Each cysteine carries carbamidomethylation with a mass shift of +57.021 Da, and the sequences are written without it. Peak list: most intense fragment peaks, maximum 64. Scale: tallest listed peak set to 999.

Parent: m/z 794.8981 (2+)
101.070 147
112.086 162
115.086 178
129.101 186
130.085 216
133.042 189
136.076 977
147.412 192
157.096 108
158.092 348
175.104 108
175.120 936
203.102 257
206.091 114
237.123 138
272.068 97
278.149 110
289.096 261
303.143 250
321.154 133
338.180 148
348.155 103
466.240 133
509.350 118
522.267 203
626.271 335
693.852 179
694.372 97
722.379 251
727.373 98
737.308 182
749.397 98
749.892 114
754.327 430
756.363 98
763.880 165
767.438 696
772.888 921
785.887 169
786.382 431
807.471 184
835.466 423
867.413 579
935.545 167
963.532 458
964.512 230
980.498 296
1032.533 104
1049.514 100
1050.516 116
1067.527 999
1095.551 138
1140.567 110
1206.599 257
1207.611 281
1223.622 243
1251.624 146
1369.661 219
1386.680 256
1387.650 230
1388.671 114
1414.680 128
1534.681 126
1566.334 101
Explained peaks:
m/z 175.120: y(1)
m/z 338.180: y(2)
m/z 466.240: y(3)
m/z 626.271: y(4)
m/z 754.327: y(5)
m/z 867.413: y(6)
m/z 980.498: y(7)
m/z 1067.527: y(8)
m/z 1223.622: y(9)
m/z 1386.680: y(10)
m/z 693.852: y(10)++
m/z 203.102: b(2)
m/z 522.267: b(4)
m/z 722.379: b(6)
m/z 835.466: b(7)
m/z 963.532: b(8)
m/z 1251.624: b(10)
m/z 1414.680: b(11)
m/z 158.092: y(1)-NH3
m/z 321.154: y(2)-NH3
m/z 737.308: y(5)-NH3
m/z 1049.514: y(8)-H2O
m/z 1050.516: y(8)-NH3
m/z 1206.599: y(9)-NH3
m/z 1369.661: y(10)-NH3
m/z 348.155: b(3)-H2O
m/z 807.471: a(7)
m/z 785.887: p-H2O++
m/z 786.382: p-NH3++
m/z 289.096: QC internal
m/z 101.070: imm Q
m/z 112.086: imm R-NH3
m/z 133.042: imm C(cam)
m/z 136.076: imm Y
m/z 1207.611: y(9)-NH3 M+1
Interpretation: TTYRSLLQCQYR [99%]
Chemical formula: C68H109N21O21S; Monoisotopic mass: 1587.7828 Da; Share of listed intensity explained: 66%; Bonds covered: 10 of 11; Neutral mass: 1587.782 Da; Residues the ladder does not order: none

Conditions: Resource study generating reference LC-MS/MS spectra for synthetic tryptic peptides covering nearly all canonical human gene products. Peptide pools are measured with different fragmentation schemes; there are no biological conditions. The sample: run type: standard. The peptide ions were fragmented by HCD. No biological sample was used; the peptides were synthesised.